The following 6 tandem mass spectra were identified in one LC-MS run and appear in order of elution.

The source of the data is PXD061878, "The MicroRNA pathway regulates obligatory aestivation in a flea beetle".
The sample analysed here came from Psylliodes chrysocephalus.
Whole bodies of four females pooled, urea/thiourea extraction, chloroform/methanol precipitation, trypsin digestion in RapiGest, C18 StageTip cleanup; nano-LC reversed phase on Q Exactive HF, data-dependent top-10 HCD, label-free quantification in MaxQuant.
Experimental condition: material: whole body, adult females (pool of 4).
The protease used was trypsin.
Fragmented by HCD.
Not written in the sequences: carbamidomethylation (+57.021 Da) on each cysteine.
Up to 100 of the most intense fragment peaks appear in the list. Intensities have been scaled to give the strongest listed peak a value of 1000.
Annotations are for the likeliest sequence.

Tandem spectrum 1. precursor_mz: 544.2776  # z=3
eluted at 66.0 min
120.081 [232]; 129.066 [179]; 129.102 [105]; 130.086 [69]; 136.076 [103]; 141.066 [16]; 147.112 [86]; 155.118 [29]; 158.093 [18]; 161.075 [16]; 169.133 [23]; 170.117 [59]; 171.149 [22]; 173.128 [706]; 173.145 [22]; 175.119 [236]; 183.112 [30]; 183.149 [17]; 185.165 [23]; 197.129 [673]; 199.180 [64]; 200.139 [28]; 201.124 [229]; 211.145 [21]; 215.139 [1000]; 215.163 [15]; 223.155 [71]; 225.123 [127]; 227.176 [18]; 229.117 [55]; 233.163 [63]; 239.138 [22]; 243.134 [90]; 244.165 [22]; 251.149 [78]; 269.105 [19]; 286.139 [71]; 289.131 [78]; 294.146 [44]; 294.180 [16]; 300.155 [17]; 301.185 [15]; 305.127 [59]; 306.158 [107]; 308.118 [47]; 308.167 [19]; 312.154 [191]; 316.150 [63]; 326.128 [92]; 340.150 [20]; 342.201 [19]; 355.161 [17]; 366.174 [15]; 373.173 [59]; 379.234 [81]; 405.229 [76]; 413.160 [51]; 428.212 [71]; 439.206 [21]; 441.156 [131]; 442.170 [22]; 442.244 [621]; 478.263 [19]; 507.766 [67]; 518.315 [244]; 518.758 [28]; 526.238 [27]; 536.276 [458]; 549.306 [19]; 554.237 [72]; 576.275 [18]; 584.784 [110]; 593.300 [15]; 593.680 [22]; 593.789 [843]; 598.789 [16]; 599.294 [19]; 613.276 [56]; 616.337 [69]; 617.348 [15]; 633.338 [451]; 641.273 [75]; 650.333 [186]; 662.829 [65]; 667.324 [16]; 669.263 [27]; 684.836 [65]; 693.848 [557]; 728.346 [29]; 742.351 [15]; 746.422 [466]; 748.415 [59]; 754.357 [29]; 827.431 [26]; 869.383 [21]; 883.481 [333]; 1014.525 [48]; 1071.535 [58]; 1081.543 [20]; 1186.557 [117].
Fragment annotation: y1 +R 175.119, y2 +M 306.158, y3 +V 405.229, y4 +L 518.315, y5 +D 633.338, y6 +I 746.422, y7 +H 883.481, y7²⁺ 442.244, y8 +M 1014.525, y8²⁺ 507.766, y9 +G 1071.535, y9²⁺ 536.276, y10²⁺ +D 593.789, y11²⁺ +L 650.333, y12²⁺ +S 693.848, b2 +EI 243.134, y1-NH3 158.093, y2-NH3 289.131, y4-NH3²⁺ 251.149, y5-H2O²⁺ 308.167, y10-H2O²⁺ 584.784, y12-H2O²⁺ 684.836, b2-H2O 225.123, b3-H2O 312.154, a2 215.139, internal-IS-CO 173.128, internal-IS-H2O 183.112, internal-IS 201.124, internal-LD 229.117, internal-MH 269.105, internal-LDG 286.139, internal-SLD 316.150, internal-GMH 326.128, internal-IDL 342.201, internal-HID 366.174, internal-SLDG 373.173, internal-DGMH 441.156
Candidate peptides:
#1 EISLDGMHIDLVMR at M+2, 99%
Cleavages seen: 12 of 13
Protein: leucine--tRNA ligase (PSYICH_LOCUS138, A0A9P0G3V0)
Residues: 837-850
Organism: Psylliodes chrysocephalus

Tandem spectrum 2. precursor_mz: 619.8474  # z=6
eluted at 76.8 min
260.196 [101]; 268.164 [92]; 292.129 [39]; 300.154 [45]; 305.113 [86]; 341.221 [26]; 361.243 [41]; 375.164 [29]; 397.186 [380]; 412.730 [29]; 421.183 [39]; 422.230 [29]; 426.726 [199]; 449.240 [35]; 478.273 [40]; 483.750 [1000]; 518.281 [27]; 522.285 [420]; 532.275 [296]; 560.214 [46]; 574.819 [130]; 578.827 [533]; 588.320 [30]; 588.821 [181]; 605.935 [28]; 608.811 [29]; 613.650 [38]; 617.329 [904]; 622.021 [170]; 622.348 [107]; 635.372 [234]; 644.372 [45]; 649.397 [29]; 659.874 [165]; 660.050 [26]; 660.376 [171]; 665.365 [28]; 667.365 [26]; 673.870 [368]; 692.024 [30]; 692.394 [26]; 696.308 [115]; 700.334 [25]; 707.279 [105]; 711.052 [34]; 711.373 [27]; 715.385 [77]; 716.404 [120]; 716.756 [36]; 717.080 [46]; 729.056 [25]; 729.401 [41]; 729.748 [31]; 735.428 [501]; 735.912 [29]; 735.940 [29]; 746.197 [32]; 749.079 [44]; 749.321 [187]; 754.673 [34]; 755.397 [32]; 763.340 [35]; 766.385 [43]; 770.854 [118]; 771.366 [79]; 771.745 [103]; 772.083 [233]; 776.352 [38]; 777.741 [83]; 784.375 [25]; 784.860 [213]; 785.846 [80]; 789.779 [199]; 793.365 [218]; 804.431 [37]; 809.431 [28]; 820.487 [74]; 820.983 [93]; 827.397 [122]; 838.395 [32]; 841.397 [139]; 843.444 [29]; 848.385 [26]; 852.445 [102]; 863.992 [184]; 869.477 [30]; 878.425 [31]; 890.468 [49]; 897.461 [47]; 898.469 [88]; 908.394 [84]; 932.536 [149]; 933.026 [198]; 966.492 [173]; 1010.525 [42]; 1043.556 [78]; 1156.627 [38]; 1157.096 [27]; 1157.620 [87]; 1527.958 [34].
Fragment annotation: y2 +LK 260.196, y3 +T 361.243, y5 +PW 644.372, y9 1043.556, y9²⁺ 522.285, y10 +L 1156.627, y10²⁺ 578.827, y11²⁺ +I 635.372, y13²⁺ +SI 735.428, y15²⁺ +GI 820.487, y16²⁺ +S 863.992, y17²⁺ +H 932.536, y17³⁺ 622.021, y20³⁺ +GLI 716.404, y22³⁺ +YG 789.779, b6 715.385, b7 +H 852.445, b7²⁺ 426.726, b8 +N 966.492, b8²⁺ 483.750, b9²⁺ +P 532.275, b10²⁺ +L 588.821, b11²⁺ +G 617.329, b12²⁺ +L 673.870, b13²⁺ +Y 755.397, b19³⁺ 692.024, b20³⁺ +G 711.052, b22³⁺ +IS 777.741, b11-NH3²⁺ 608.811, b12-NH3²⁺ 665.365, b22-H2O²⁺ 1157.096, b22-NH3²⁺ 1157.620, internal-PLG 268.164, y15²⁺ iso1 820.983
Candidate peptides:
#1 NIRPSFHNPLGLYGGLIHSGISIILGGREPWTLK at M+1, 99%
Cleavages seen: 21 of 33
Protein: Electron transfer flavoprotein-ubiquinone oxidoreductase (PSYICH_LOCUS3853, A0A9P0CIP4)
Residues: 434-467
Organism: Psylliodes chrysocephalus

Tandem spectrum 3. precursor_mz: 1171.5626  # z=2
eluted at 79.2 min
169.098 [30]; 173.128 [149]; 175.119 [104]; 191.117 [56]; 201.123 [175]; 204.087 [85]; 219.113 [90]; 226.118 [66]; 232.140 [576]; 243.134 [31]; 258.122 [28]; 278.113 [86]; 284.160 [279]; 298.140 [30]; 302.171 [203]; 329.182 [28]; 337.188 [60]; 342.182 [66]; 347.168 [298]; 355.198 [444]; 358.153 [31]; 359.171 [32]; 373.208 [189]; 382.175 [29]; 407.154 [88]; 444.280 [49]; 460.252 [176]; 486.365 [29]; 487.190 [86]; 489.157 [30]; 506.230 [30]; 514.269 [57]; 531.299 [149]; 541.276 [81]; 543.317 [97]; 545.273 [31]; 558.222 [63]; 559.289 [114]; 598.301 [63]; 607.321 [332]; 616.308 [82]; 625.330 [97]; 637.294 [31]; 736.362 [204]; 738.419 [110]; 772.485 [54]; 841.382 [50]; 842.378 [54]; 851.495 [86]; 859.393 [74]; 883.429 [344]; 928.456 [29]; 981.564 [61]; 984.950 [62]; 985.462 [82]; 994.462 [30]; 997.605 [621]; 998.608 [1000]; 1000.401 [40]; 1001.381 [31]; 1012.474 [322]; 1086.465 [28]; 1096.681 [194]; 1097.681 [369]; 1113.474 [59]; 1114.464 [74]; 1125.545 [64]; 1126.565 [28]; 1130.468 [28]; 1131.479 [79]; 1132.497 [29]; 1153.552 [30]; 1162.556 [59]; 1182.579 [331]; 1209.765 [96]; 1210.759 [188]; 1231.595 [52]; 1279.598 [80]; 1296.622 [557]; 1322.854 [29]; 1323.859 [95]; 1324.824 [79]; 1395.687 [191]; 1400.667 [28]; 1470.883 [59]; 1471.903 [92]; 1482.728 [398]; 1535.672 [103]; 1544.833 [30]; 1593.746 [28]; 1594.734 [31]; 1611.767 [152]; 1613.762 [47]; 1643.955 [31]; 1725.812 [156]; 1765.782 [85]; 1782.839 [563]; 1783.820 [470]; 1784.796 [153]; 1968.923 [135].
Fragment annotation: y1 +R 175.119, y2 +G 232.140, y3 +D 347.168, y4 +L 460.252, y5 +F 607.321, y6 +E 736.362, y7 +F 883.429, y8 +E 1012.474, y10 +GL 1182.579, y11 +N 1296.622, y12 +V 1395.687, y13 +S 1482.728, y14 +E 1611.767, y15 +N 1725.812, y16 +G 1782.839, y17 +W 1968.923, y17²⁺ 984.950, b2 +SL 201.123, b3 +T 302.171, b4 +A 373.208, b5 +W 559.289, b6 +G 616.308, b8 +NE 859.393, y8-H2O 994.462, y11-NH3 1279.598, y14-H2O 1593.746, y14-NH3 1594.734, b3-H2O 284.160, b4-H2O 355.198, b5-H2O 541.276, b6-H2O 598.301, b8-H2O 841.382, a2 173.128, p-NH3²⁺ 1162.556, internal-LE 243.134, internal-AW 258.122, internal-WGN 358.153, internal-TAW 359.171, internal-WGNE 487.190, b8-H2O iso1 842.378
Candidate peptides:
#1 SLTAWGNESVNGLEFEFLDGR at M+1, 99%
Cleavages seen: 18 of 20
Protein: Uncharacterized protein (PSYICH_LOCUS2528, A0A9P0G8X2)
Residues: 445-465
Organism: Psylliodes chrysocephalus

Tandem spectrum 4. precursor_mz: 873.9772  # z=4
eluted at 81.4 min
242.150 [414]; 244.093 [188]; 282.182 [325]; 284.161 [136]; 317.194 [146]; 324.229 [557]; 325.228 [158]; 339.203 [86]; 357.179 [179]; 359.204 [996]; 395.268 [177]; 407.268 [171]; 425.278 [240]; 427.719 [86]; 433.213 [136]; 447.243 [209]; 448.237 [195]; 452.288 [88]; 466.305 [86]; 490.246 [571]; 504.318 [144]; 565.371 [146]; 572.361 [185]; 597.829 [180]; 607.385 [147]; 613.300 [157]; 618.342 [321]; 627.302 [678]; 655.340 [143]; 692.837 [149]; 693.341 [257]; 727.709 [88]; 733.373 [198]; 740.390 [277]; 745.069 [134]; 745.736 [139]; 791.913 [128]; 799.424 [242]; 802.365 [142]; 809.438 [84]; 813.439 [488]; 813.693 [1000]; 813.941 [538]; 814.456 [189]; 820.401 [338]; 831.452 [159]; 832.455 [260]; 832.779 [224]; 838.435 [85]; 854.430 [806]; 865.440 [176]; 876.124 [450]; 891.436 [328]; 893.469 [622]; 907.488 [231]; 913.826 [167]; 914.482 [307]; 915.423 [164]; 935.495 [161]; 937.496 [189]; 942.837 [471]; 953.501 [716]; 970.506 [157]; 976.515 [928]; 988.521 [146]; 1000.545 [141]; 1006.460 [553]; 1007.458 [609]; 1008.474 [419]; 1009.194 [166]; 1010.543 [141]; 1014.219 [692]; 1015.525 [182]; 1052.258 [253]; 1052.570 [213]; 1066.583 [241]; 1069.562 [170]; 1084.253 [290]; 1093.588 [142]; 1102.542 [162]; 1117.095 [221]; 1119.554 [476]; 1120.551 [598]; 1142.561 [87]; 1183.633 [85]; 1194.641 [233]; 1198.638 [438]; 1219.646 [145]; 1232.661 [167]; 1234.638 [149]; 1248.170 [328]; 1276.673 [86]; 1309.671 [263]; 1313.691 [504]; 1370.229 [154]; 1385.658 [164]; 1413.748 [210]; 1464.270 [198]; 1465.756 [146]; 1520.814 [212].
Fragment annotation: y3 +PSR 359.204, y4 +M 490.246, y5 +H 627.302, y6 +I 740.390, y7 +N 854.430, y7²⁺ 427.719, y8 +V 953.501, y9 +L 1066.583, y10 +Q 1194.641, y10²⁺ 597.829, y11 +D 1309.671, y11²⁺ 655.340, y14²⁺ +SSV 791.913, y18²⁺ 1010.543, y20²⁺ +GR 1117.095, y20³⁺ 745.069, y21²⁺ +Y 1198.638, y21³⁺ 799.424, y22²⁺ +V 1248.170, y22³⁺ 832.455, y23²⁺ +M 1313.691, y23³⁺ 876.124, y24²⁺ +I 1370.229, y24³⁺ 913.826, y25²⁺ +S 1413.748, y25³⁺ 942.837, y26²⁺ +T 1464.270, y26³⁺ 976.515, y27²⁺ +L 1520.814, y27³⁺ 1014.219, y29³⁺ +PI 1084.253, y29⁴⁺ 813.439, b3 +VAA 242.150, b4 +P 339.203, b5 +I 452.288, b6 +L 565.371, y8-H2O 935.495, internal-DQ 244.093, internal-API 282.182, internal-PIL 324.229, internal-DQL 357.179, internal-APIL 395.268, internal-PILT 425.278, internal-TSIM 433.213, y29⁴⁺ iso1 813.693, y29⁴⁺ iso2 813.941
Candidate peptides:
#1 VAAPILTSIMVYGRPLVQSSVDQLVNIHMPSR at M+1, 99%
Cleavages seen: 21 of 31
Protein: phosphatidate phosphatase (PSYICH_LOCUS14257, A0A9P0D8V4)
Residues: 548-579
Organism: Psylliodes chrysocephalus

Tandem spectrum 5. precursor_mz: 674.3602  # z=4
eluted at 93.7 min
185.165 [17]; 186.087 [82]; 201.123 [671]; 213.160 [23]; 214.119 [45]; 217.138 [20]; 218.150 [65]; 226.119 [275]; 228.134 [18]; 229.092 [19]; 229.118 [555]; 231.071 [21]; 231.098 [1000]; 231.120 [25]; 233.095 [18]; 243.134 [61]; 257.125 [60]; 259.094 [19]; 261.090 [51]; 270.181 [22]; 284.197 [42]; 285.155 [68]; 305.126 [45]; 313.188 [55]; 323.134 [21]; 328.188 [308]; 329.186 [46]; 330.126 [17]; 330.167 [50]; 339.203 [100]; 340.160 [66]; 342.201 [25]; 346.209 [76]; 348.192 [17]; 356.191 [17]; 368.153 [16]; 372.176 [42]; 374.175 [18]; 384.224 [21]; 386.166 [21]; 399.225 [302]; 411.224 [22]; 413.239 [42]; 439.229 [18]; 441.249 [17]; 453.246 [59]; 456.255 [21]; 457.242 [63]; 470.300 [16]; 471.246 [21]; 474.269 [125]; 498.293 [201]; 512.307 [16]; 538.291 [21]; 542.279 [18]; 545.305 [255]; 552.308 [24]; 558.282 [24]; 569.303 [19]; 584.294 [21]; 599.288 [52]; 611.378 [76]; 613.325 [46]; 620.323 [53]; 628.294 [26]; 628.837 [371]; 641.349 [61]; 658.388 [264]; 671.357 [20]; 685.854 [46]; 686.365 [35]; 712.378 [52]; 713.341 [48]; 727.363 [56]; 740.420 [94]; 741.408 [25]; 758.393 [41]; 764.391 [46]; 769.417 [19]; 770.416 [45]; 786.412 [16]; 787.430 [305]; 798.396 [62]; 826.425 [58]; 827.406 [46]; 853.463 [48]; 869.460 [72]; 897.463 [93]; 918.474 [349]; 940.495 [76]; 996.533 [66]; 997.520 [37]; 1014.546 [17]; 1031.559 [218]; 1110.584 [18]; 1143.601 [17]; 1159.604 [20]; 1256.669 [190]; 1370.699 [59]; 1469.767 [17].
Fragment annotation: y2 +AK 218.150, y3 +Q 346.209, y4 +Q 474.269, y5 +A 545.305, y6 +L 658.388, y7 +E 787.430, y8 +M 918.474, y9 +L 1031.559, y10 +Q 1159.604, y11 +P 1256.669, y11²⁺ 628.837, y12 +N 1370.699, y12²⁺ 685.854, y13 +V 1469.767, b2 +DL 229.118, b3 +V 328.188, b4 +A 399.225, b5 +V 498.293, b6 +L 611.378, b7 +E 740.420, b8 +E 869.460, b9 +A 940.495, b10 +G 997.520, y3-NH3 329.186, y4-H2O 456.255, y4-NH3 457.242, y7-H2O 769.417, y11-NH3²⁺ 620.323, a2 201.123, a5 470.300, internal-LV-CO 185.165, internal-GQ 186.087, internal-LV 213.160, internal-VN 214.119, internal-PQ 226.119, internal-QV 228.134, internal-EE-CO 231.098, internal-ME-CO 233.095, internal-LE 243.134, internal-QQ 257.125, internal-EE 259.094, internal-ME 261.090, internal-VAV 270.181, internal-LVA 284.197, internal-GQV 285.155, internal-VVN 313.188, internal-PQL 339.203, internal-NPQ 340.160, internal-VLE 342.201, internal-AGQV 356.191, internal-LEE 372.176, internal-LME 374.175, internal-GQVV 384.224, internal-EAGQ 386.166, internal-AVLE 413.239, internal-VNPQ 439.229, internal-QVVN 441.249, internal-NPQL 453.246, internal-VLEE 471.246, internal-PQLME 599.288, y7-H2O iso1 770.416
Candidate peptides:
#1 DLVAVLEEAGQVVNPQLMELAQQAK at M+1, 98%
Cleavages seen: 21 of 24
Protein: RNA helicase (PSYICH_LOCUS13647, A0A9P0D328)
Residues: 500-524
Organism: Psylliodes chrysocephalus

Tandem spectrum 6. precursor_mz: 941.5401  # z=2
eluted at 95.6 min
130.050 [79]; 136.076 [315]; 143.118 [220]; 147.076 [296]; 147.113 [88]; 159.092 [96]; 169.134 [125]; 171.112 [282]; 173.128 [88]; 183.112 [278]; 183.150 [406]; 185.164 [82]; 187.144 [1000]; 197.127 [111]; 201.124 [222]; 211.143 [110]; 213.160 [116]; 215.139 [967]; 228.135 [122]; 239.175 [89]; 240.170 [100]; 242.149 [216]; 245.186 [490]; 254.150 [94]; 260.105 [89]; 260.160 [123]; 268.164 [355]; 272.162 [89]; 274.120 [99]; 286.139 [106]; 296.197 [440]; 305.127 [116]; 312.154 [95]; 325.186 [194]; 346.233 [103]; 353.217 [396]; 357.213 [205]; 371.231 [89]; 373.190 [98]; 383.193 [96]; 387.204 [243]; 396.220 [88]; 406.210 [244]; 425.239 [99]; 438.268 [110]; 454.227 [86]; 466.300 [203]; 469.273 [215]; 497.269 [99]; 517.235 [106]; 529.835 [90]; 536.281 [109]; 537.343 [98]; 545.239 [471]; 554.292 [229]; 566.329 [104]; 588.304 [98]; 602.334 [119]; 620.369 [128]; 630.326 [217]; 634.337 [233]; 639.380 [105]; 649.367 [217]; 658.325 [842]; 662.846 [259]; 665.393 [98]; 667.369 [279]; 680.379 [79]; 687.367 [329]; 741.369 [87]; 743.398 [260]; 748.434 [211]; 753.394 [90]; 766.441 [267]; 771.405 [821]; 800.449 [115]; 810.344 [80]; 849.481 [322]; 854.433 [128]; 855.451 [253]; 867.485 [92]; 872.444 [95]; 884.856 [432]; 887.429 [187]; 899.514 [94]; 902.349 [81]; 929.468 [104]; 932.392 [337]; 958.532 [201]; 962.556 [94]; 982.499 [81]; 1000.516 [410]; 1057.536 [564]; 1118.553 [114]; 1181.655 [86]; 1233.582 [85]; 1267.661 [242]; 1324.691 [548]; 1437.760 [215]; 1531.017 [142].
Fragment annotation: y2 +LL 245.186, y3 +T 346.233, b2 +IG 171.112, b3 +D 286.139, b5 +VC 545.239, b6 +L 658.325, b7 +I 771.405, b8 +T 872.444, b9 +G 929.468, b10 +A 1000.516, b11 +G 1057.536, b13 +PI 1267.661, b14 +G 1324.691, b15 +L 1437.760, b7-H2O 753.394, b8-H2O 854.433, b10-H2O 982.499, a2 143.118, a6 630.326, internal-ITG-H2O 254.150, internal-GPI 268.164, internal-ITG 272.162, internal-GPIG 325.186, internal-GLVT 371.231, internal-VCL 373.190, internal-CLI 387.204
Candidate peptides:
#1 IGDVCLITGAGPIGLVTLL, 99%
Cleavages seen: 14 of 18
Protein: Sorbitol dehydrogenase (PSYICH_LOCUS7448, A0A9P0CUC1)
Residues: 170-188
Organism: Psylliodes chrysocephalus